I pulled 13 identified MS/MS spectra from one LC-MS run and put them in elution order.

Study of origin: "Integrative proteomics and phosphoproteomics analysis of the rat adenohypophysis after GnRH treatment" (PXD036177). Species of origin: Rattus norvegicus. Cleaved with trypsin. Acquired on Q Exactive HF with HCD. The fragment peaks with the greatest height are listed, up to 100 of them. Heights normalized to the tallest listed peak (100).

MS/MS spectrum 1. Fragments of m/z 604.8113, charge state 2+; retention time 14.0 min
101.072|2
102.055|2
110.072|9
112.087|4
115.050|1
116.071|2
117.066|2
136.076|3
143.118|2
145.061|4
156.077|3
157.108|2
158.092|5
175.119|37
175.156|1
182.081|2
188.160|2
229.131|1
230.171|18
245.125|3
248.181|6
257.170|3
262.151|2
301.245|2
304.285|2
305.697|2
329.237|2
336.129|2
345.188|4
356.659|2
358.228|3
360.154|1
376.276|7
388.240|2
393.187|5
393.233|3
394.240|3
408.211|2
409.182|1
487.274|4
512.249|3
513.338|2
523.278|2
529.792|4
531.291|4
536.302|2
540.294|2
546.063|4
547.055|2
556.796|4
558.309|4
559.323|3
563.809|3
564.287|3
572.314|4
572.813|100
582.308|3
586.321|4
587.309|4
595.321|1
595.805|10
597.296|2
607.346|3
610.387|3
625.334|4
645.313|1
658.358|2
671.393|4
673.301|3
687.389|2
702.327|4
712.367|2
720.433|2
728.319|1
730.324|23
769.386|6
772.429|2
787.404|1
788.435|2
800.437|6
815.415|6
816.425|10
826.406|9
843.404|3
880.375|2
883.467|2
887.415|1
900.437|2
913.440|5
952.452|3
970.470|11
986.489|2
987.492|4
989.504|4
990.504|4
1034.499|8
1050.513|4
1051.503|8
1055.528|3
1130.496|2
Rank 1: (+229.16)-QEALEM(+15.99)SR, probability 0.99
Modifications: a TMT 6/10/11-plex tag on the N-terminus and oxidation on M6; Calculated mass: 1207.6070 Da
Ion assignments: 572.813 (precursor-CH4SO++), 175.119 (y1), 230.171 (whole tag), 595.805 (precursor-H2O++), 1034.499 (b7), 800.437 (b5), 158.092 (y1-NH3), 558.309 (b3), 671.393 (b4), 112.087 (Imm-R-NH3), 487.274 (b2), 345.188 (y3-CH4SO), 245.125 (y2-NH3), 358.228 (b1), 262.151 (y2), 102.055 (Imm-E), 101.072 (Imm-Q), 540.294 (b3-H2O), 883.467 (b6-CH4SO), 157.108 (y1-H2O), 409.182 (y3)

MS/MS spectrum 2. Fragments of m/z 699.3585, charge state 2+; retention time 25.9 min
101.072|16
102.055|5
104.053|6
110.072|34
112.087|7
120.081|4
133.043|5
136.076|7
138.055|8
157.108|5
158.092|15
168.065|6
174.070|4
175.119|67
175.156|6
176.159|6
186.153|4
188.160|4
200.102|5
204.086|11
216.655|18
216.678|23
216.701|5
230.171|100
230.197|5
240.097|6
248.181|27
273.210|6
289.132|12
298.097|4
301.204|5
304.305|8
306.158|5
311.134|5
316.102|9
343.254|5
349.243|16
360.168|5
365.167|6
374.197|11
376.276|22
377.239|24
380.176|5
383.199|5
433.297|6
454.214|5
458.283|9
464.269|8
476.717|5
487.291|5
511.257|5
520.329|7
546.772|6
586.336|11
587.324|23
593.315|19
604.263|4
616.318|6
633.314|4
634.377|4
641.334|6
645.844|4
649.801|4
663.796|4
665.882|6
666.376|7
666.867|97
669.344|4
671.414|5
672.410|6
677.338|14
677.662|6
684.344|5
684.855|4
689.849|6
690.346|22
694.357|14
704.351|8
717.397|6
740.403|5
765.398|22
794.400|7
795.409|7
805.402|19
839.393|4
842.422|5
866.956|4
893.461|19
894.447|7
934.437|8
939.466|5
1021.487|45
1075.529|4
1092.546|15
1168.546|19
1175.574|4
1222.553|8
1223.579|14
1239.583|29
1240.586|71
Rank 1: (+229.16)-FSETAQQAMR, probability 0.99
Modifications: a TMT 6/10/11-plex tag on the N-terminus; Calculated mass: 1396.6972 Da
Ion assignments: 230.171 (whole tag), 175.119 (y1), 1021.487 (y9), 377.239 (b1), 765.398 (b5), 690.346 (precursor-H2O++), 893.461 (b6), 593.315 (b3), 805.402 (y7), 101.072 (Imm-Q), 349.243 (a1), 1092.546 (b8), 158.092 (y1-NH3), 1223.579 (b9), 694.357 (b4), 289.132 (y2-NH3), 464.269 (b2), 934.437 (y8), 704.351 (y6), 112.087 (Imm-R-NH3), 104.053 (Imm-M), 306.158 (y2), 102.055 (Imm-E), 360.168 (y3-NH3), 157.108 (y1-H2O), 1075.529 (b8-NH3), 120.081 (Imm-F), 633.314 (y5)

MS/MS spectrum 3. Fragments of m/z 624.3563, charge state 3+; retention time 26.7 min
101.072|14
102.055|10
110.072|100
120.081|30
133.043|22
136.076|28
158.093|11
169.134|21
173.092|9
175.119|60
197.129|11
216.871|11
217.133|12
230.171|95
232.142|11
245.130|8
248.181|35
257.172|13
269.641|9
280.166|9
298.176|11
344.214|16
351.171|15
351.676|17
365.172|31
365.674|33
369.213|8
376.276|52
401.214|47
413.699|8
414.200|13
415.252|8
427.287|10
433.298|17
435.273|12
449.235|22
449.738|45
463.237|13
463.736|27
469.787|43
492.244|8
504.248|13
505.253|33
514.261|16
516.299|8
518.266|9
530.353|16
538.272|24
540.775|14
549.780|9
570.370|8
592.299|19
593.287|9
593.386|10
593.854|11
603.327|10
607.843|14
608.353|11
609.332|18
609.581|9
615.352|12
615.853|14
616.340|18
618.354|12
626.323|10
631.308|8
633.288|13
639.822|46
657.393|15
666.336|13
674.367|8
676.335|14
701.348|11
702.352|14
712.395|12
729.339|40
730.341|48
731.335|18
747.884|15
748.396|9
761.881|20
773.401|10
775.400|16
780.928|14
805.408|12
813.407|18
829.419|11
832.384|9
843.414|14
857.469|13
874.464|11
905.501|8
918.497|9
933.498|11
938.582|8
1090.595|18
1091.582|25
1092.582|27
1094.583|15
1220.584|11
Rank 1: (+229.16)-RQPVLDFESGHK(+229.16), probability 0.85
Modifications: a TMT 6/10/11-plex tag on the N-terminus and a TMT 6/10/11-plex tag on K12; Calculated mass: 1870.0467 Da
Ion assignments: 110.072 (Imm-H), 230.171 (whole tag), 376.276 (y1), 469.787 (b6++), 120.081 (Imm-F), 657.393 (y4), 101.072 (Imm-Q), 607.843 (b8++), 257.172 (y2++), 618.354 (precursor-H2O+++), 933.498 (y6), 102.055 (Imm-E), 748.396 (b11++)

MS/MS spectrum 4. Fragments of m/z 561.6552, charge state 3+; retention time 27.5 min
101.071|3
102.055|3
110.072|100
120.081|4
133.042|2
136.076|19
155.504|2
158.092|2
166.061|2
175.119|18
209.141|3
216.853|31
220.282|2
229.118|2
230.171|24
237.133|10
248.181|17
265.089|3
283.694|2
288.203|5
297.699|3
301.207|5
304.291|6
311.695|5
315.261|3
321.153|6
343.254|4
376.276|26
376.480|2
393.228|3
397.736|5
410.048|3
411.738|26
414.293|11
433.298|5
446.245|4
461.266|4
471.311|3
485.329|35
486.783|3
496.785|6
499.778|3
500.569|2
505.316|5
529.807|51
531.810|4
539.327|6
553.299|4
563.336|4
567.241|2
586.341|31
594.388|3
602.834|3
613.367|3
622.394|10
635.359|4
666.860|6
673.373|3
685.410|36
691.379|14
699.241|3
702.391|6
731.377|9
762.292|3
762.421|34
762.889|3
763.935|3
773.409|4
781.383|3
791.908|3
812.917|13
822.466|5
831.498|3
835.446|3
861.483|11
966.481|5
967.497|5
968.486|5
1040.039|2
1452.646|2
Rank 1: (+229.16)-LQDVHVAEGEK(+229.16), probability 0.99
Modifications: a TMT 6/10/11-plex tag on the N-terminus and a TMT 6/10/11-plex tag on K11; Calculated mass: 1681.9405 Da
Ion assignments: 110.072 (Imm-H), 685.410 (b4), 762.421 (y5), 586.341 (b3), 411.738 (b5++), 376.276 (y1), 230.171 (whole tag), 691.379 (y4), 861.483 (y6), 237.133 (internal VH), 496.785 (b7++), 505.316 (y2), 822.466 (b5), 343.254 (b1), 461.266 (b6++), 471.311 (b2), 102.055 (Imm-E), 315.261 (a1), 101.071 (Imm-Q), 673.373 (y4-H2O), 209.141 (internal VH-CO), 499.778 (y7++)

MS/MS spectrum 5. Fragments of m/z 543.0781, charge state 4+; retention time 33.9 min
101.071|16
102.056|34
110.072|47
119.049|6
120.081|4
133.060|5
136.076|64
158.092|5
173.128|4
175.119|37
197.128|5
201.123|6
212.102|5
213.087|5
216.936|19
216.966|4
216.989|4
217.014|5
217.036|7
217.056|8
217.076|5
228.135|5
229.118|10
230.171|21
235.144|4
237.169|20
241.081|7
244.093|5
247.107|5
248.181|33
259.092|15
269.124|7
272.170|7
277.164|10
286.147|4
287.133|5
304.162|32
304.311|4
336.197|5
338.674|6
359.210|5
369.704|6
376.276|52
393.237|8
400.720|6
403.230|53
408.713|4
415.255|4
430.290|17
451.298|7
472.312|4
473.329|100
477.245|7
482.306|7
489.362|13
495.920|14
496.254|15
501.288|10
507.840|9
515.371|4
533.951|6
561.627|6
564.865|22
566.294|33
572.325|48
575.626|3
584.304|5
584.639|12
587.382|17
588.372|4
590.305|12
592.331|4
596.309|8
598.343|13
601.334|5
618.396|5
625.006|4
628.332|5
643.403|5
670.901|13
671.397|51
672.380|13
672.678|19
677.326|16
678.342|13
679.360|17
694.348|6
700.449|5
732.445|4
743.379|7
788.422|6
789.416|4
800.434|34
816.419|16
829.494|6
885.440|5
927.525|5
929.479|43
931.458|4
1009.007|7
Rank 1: (+229.16)-K(+229.16)NVTLNPDPNEIK(+229.16), probability 0.90
Modifications: a TMT 6/10/11-plex tag on the N-terminus, a TMT 6/10/11-plex tag on K1 and a TMT 6/10/11-plex tag on K13; Calculated mass: 2168.2774 Da
Ion assignments: 376.276 (y1), 102.056 (Imm-E), 564.865 (b6++), 230.171 (whole tag), 670.901 (b8++), 489.362 (y2), 507.840 (b5++), 451.298 (b4++), 829.494 (y5), 618.396 (y3), 415.255 (y5++), 732.445 (y4)

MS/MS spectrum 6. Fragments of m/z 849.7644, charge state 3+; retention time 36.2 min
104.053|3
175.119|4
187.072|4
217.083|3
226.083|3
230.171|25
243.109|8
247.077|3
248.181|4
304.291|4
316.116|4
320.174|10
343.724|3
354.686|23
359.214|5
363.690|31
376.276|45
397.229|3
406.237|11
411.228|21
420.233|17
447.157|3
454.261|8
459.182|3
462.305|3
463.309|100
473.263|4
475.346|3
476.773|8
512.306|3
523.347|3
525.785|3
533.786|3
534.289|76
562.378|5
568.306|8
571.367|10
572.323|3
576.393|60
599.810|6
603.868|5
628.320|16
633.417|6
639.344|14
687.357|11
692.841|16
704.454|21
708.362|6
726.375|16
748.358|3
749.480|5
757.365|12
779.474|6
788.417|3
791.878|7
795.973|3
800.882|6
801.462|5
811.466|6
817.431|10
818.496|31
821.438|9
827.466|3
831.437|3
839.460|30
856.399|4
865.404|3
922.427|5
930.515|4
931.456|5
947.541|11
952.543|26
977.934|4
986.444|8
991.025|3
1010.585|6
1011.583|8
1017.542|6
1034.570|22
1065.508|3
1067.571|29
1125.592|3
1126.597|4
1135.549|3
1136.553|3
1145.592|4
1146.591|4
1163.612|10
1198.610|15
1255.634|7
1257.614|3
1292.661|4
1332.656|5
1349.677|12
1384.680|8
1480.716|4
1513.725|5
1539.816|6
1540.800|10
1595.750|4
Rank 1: (+229.16)-SHNASIIDMGEESENQLSK(+229.16), probability 0.99
Modifications: a TMT 6/10/11-plex tag on the N-terminus and a TMT 6/10/11-plex tag on K19; Calculated mass: 2546.2688 Da
Ion assignments: 463.309 (y2), 534.289 (b8++), 576.393 (y3), 376.276 (y1), 818.496 (y5), 363.690 (b5++), 839.460 (b6), 1067.571 (b8), 952.543 (b7), 230.171 (whole tag), 354.686 (b5-H2O++), 1034.570 (y7), 704.454 (y4), 411.228 (b6-H2O++), 420.233 (b6++), 726.375 (b5), 692.841 (b11++), 628.320 (b10++), 1198.610 (b9), 639.344 (b4), 1349.677 (y10), 757.365 (b12++), 947.541 (y6), 1163.612 (y8), 320.174 (b4++), 476.773 (b7++), 243.109 (internal NQ), 568.306 (b3), 1384.680 (b11), 454.261 (b2), 986.444 (b16++), 791.878 (b13-H2O++), 1255.634 (b10), 599.810 (b9++), 800.882 (b13++), 811.466 (a6), 1017.542 (y7-NH3), 708.362 (b5-H2O), 922.427 (b15++), 1332.656 (y10-NH3), 1513.725 (b12), 801.462 (y5-NH3), 1146.591 (y8-NH3), 977.934 (b16-NH3++), 1480.716 (y11), 930.515 (y6-NH3), 856.399 (b14-H2O++), 187.072 (internal GE), 1595.750 (y12), 1292.661 (y9), 1145.592 (y8-H2O), 316.116 (internal GEE), 748.358 (b12-H2O++), 447.157 (internal MGEE), 865.404 (b14++), 104.053 (Imm-M), 247.077 (internal DM), 343.724 (y4-H2O++), 217.083 (internal ES), 459.182 (internal SENQ)
Probably mixed in: (+229.16)-ENVDTFEASVK(+229.16), 2+, precursor 848.96. Ions: 475.346 (y2), 562.378 (y3), 572.323 (b3), 633.417 (y4), 687.357 (b4), 1135.549 (b8)

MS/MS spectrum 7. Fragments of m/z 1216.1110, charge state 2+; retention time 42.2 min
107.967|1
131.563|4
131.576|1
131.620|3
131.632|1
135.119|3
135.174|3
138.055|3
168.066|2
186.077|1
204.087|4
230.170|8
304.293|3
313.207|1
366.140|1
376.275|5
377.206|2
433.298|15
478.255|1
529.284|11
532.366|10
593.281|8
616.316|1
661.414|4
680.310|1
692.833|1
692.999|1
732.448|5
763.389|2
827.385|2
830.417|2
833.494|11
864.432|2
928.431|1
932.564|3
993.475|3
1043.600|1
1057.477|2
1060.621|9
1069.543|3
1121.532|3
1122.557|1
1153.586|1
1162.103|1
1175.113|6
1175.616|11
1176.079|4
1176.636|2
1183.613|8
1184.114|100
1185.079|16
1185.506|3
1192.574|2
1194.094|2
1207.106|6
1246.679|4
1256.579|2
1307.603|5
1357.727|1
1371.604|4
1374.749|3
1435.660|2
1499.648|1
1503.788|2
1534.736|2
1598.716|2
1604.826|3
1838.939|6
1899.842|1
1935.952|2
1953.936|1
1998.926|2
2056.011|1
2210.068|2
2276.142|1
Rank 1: (+229.16)-M(+15.99)TDSFTEQADQVTAEVGK(+229.16), probability 0.99
Modifications: a TMT 6/10/11-plex tag on the N-terminus, oxidation on M1 and a TMT 6/10/11-plex tag on K18; Calculated mass: 2430.1990 Da
Ion assignments: 1184.114 (precursor-CH4SO++), 433.298 (y2), 833.494 (y6), 529.284 (b3-CH4SO), 532.366 (y3), 1060.621 (y8), 230.170 (whole tag), 593.281 (b3), 1207.106 (precursor-H2O++), 1838.939 (y15), 1307.603 (b10-CH4SO), 732.448 (y5), 376.275 (y1), 1246.679 (y10), 1371.604 (b10), 661.414 (y4), 1374.749 (y11), 932.564 (y7), 993.475 (b7-CH4SO), 1604.826 (y13), 1121.532 (b8-CH4SO), 827.385 (b5), 1256.579 (b9), 1503.788 (y12), 1057.477 (b7), 1192.574 (b9-CH4SO), 1598.716 (b12), 763.389 (b5-CH4SO), 1935.952 (y16-H2O), 377.206 (b1), 864.432 (b6-CH4SO), 1435.660 (b11-CH4SO), 1998.926 (b16), 928.431 (b6), 616.316 (b4-CH4SO), 478.255 (b2), 1499.648 (b11), 1953.936 (y16), 680.310 (b4), 1899.842 (b15), 1043.600 (y8-NH3), 1357.727 (y11-NH3)

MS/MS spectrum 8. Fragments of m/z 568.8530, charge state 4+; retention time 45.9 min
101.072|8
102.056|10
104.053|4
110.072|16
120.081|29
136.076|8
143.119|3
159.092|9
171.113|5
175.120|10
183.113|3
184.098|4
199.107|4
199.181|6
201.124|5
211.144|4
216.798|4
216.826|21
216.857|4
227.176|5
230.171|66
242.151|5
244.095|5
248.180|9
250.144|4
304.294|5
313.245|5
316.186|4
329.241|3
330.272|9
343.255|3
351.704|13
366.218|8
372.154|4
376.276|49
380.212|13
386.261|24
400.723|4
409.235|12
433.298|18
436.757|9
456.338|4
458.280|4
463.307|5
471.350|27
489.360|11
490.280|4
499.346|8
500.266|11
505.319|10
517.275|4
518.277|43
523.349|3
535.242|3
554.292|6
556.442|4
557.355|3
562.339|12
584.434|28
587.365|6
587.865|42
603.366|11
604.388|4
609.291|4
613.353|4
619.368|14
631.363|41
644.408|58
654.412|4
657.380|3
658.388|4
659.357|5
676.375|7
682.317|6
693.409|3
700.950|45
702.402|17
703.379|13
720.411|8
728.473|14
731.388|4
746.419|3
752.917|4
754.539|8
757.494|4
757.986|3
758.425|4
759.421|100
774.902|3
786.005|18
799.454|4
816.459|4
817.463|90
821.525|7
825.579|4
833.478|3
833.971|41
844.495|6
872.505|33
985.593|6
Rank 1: (+229.16)-GGSSIAGLLLK(+229.16)PTNEK(+229.16), probability 0.99
Modifications: a TMT 6/10/11-plex tag on the N-terminus, a TMT 6/10/11-plex tag on K11 and a TMT 6/10/11-plex tag on K16; Calculated mass: 2271.3771 Da
Ion assignments: 759.421 (b7), 817.463 (y5), 230.171 (whole tag), 644.408 (y7++), 376.276 (y1), 700.950 (y8++), 518.277 (b4), 587.865 (y6++), 631.363 (b5), 872.505 (b8), 584.434 (internal LLK(+229.16)), 471.350 (internal LK(+229.16)), 786.005 (y10++), 702.402 (b6), 728.473 (b11++), 619.368 (y3), 351.704 (y4-H2O++), 703.379 (y4-NH3), 409.235 (y5++), 603.366 (a5), 500.266 (b4-H2O), 505.319 (y2), 102.056 (Imm-E), 720.411 (y4), 821.525 (y11++), 199.181 (internal LL-CO), 985.593 (b9), 227.176 (internal LL), 201.124 (internal SI), 242.151 (internal IAG), 244.095 (internal NE), 171.113 (internal GL), 799.454 (y5-H2O), 199.107 (internal PT), 613.353 (b5-H2O), 757.494 (y9++), 400.723 (y5-NH3++), 183.113 (internal SI-H2O), 143.119 (internal GL-CO)

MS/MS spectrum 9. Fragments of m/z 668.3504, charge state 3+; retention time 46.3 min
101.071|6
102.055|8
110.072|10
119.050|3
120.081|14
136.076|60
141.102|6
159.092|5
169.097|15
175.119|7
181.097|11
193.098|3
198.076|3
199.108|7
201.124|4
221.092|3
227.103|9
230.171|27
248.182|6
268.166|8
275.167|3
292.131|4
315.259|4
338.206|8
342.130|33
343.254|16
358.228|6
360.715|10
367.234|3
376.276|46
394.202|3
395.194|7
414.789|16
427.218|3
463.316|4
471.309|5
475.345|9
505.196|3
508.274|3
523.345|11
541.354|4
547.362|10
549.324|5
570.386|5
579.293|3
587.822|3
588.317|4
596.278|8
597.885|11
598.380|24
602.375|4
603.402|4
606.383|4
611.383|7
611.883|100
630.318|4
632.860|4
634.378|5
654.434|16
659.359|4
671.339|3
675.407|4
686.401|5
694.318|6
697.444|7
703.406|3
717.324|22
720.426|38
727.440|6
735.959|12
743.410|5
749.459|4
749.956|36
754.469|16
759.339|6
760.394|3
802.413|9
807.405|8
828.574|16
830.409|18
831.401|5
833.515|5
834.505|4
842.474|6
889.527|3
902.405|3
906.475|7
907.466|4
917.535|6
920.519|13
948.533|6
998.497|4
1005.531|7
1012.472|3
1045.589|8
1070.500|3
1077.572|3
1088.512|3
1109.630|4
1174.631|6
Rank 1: (+229.16)-GDEEGIPAVVIDM(+15.99)SGLR, probability 0.90
Modifications: a TMT 6/10/11-plex tag on the N-terminus and oxidation on M13; Calculated mass: 2002.0244 Da
Ion assignments: 230.171 (whole tag), 717.324 (b5), 830.409 (b6), 802.413 (a6), 807.405 (y7), 102.055 (Imm-E), 1005.531 (y9), 175.119 (y1), 906.475 (y8), 842.474 (y8-CH4SO), 694.318 (y6), 1109.630 (y11-CH4SO), 998.497 (b8), 630.318 (y6-CH4SO), 579.293 (y5)

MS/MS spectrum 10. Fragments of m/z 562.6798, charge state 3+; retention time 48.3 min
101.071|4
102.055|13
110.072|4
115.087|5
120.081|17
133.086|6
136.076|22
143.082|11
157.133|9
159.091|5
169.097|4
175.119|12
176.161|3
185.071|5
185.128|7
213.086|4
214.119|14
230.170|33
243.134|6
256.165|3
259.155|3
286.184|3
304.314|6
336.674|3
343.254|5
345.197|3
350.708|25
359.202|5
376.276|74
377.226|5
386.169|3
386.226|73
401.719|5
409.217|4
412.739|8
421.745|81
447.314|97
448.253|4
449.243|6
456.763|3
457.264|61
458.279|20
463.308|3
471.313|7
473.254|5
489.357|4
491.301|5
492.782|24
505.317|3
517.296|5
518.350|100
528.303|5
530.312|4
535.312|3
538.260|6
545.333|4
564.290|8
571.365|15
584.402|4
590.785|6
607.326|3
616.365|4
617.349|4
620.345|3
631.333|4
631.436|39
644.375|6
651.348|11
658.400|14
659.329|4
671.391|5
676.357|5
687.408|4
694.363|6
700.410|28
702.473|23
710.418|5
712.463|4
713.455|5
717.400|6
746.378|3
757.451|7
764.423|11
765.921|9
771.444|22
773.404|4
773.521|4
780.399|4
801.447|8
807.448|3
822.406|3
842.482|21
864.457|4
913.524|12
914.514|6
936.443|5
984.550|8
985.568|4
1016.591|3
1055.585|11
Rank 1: (+229.16)-DLVGELGAAVRK(+229.16), probability 0.85
Modifications: a TMT 6/10/11-plex tag on the N-terminus and a TMT 6/10/11-plex tag on K12; Calculated mass: 1685.0241 Da
Ion assignments: 376.276 (y1), 631.436 (y3), 230.170 (whole tag), 702.473 (y4), 458.279 (b2), 102.055 (Imm-E), 913.524 (b7), 1055.585 (b9), 984.550 (b8), 773.521 (y5), 345.197 (b1)

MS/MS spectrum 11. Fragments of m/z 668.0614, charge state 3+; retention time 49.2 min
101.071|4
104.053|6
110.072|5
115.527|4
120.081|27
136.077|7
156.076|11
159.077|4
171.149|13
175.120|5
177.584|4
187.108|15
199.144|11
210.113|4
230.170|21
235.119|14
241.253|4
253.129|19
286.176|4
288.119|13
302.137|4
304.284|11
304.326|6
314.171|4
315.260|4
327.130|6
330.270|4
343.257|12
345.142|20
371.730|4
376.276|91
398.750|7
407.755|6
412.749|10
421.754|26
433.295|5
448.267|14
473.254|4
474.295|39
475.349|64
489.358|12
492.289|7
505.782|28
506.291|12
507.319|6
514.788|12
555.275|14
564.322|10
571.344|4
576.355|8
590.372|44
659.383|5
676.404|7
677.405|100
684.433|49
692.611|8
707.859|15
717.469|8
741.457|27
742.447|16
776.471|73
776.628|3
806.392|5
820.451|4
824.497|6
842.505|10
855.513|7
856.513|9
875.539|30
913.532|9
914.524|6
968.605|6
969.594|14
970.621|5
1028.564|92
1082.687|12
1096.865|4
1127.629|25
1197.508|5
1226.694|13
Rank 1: (+229.16)-LMPLGTADVVVSDVK(+229.16), probability 0.99
Modifications: a TMT 6/10/11-plex tag on the N-terminus and a TMT 6/10/11-plex tag on K15; Calculated mass: 2001.1586 Da
Ion assignments: 677.405 (y4), 1028.564 (b8), 376.276 (y1), 776.471 (y5), 475.349 (y2), 684.433 (b4), 590.372 (y3), 474.295 (b2), 875.539 (y6), 741.457 (b5), 1127.629 (b9), 230.170 (whole tag), 345.142 (internal GTAD), 187.108 (internal VS), 555.275 (internal PLGTAD), 288.119 (internal TAD), 171.149 (internal VV-CO), 1226.694 (b10), 343.257 (b1), 199.144 (internal VV), 842.505 (b6), 913.532 (b7), 104.053 (Imm-M), 824.497 (b6-H2O), 659.383 (y4-H2O), 571.344 (b3), 286.176 (internal VVS), 314.171 (internal DVV), 315.260 (a1), 302.137 (internal VSD), 159.077 (internal GT)

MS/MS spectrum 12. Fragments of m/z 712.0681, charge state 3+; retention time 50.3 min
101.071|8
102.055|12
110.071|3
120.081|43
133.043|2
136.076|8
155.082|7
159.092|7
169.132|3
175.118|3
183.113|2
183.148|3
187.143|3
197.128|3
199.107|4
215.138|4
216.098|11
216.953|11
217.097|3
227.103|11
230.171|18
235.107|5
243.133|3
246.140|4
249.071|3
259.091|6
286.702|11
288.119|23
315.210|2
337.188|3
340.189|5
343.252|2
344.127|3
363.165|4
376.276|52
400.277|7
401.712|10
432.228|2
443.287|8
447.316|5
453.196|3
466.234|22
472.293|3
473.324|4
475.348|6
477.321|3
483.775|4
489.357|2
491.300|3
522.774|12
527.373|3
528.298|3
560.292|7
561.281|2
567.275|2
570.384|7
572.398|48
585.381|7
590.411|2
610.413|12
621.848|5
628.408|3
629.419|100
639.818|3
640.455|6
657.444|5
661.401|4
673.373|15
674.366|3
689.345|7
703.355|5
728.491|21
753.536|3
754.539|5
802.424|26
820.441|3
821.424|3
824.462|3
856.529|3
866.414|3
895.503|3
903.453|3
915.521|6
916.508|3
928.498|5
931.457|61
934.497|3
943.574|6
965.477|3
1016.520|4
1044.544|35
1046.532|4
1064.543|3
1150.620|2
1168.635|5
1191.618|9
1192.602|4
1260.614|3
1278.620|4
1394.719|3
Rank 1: (+229.16)-SDQLEELFSQVGPVK(+229.16), probability 0.99
Modifications: a TMT 6/10/11-plex tag on the N-terminus and a TMT 6/10/11-plex tag on K15; Calculated mass: 2133.1723 Da
Ion assignments: 629.419 (y4), 931.457 (b6), 376.276 (y1), 572.398 (y3), 120.081 (Imm-F), 1044.544 (b7), 802.424 (b5), 728.491 (y5), 230.171 (whole tag), 673.373 (b4), 102.055 (Imm-E), 286.702 (y3++), 216.098 (internal SQ), 1191.618 (b8), 101.071 (Imm-Q), 155.082 (internal GP), 560.292 (b3), 943.574 (y7), 259.091 (internal EE), 475.348 (y2), 235.107 (internal FS), 363.165 (internal FSQ), 1278.620 (b9), 215.138 (internal LE-CO), 169.132 (internal PV-CO), 472.293 (y7++), 243.133 (internal LE), 856.529 (y6), 1260.614 (b9-H2O), 197.128 (internal PV), 217.097 (internal FS-H2O), 432.228 (b2), 315.210 (y4++)

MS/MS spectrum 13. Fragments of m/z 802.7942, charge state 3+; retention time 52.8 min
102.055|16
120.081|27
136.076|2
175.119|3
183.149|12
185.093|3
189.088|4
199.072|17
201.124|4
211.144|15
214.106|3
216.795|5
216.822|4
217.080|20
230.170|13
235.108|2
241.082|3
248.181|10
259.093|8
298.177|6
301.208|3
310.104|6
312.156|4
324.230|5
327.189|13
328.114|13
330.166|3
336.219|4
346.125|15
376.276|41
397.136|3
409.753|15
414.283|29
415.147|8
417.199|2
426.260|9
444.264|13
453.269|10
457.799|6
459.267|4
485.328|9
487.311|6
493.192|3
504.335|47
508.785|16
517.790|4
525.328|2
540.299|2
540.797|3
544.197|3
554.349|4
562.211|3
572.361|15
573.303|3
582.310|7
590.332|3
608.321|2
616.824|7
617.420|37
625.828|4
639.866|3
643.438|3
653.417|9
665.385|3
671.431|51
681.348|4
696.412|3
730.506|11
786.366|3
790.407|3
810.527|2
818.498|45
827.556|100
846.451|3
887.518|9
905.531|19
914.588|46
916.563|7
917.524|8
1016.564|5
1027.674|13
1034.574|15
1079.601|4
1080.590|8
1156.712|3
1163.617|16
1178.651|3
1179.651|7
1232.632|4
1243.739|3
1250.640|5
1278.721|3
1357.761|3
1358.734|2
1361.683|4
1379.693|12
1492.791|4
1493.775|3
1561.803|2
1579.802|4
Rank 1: (+229.16)-ALASVFSEESELSPLLQK(+229.16), probability 0.99
Modifications: a TMT 6/10/11-plex tag on the N-terminus and a TMT 6/10/11-plex tag on K18; Calculated mass: 2405.3459 Da
Ion assignments: 827.556 (y5), 671.431 (b5), 504.335 (y2), 914.588 (y6), 818.498 (b6), 376.276 (y1), 617.420 (y3), 414.283 (y5++), 120.081 (Imm-F), 217.080 (internal SE), 905.531 (b7), 199.072 (internal SE-H2O), 1163.617 (b9), 102.055 (Imm-E), 211.144 (internal PL), 346.125 (internal SEE), 1034.574 (b8), 572.361 (b4), 230.170 (whole tag), 1027.674 (y7), 328.114 (internal SEE-H2O), 183.149 (internal PL-CO), 1379.693 (b11), 730.506 (y4), 485.328 (b3), 887.518 (b7-H2O), 653.417 (b5-H2O), 259.093 (internal EE), 487.311 (y2-NH3), 298.177 (internal LSP), 457.799 (y6++), 1016.564 (b8-H2O), 1250.640 (b10), 324.230 (internal PLL), 201.124 (internal LS), 554.349 (b4-H2O), 1232.632 (b10-H2O), 1361.683 (b11-H2O), 312.156 (internal SEL-H2O), 1579.802 (b13), 189.088 (internal SE-CO), 493.192 (internal FSEE), 301.208 (b1), 185.093 (internal SP), 1156.712 (y8), 643.438 (a5), 241.082 (internal EE-H2O), 330.166 (internal SEL), 1243.739 (y9), 810.527 (y5-NH3), 1561.803 (b13-H2O), 417.199 (internal SELS), 235.108 (internal FS)